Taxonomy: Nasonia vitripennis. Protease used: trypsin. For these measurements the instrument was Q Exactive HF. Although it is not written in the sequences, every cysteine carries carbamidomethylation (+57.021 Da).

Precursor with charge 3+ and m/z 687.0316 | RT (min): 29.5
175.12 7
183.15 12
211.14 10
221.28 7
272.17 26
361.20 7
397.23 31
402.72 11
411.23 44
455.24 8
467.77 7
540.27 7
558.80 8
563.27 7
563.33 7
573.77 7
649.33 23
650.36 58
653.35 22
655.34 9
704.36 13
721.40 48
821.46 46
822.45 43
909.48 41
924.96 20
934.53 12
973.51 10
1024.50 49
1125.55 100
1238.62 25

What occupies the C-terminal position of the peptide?
Arginine, R.

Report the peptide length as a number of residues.
19 amino acid residues.

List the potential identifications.
LPAKENPAITDSTASYKPR 99%

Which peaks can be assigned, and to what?
175.12  y1
183.15  a2
211.14  b2
272.17  y2
361.20  y6(2+)
402.72  b8-NH3(2+)
411.23  b8(2+)
455.24  y8(2+)
467.77  b9(2+)
540.27  int. PAKEN
563.27  y10(2+)
563.33  y4
649.33  y18(3+)
650.36  y5
653.35  b6
655.34  y12(2+)
704.36  y6-NH3
721.40  y6
821.46  b8
822.45  y7
909.48  y8
924.96  y17(2+)
934.53  b9
973.51  y18(2+)
1024.50  y9
1125.55  y10
1238.62  y11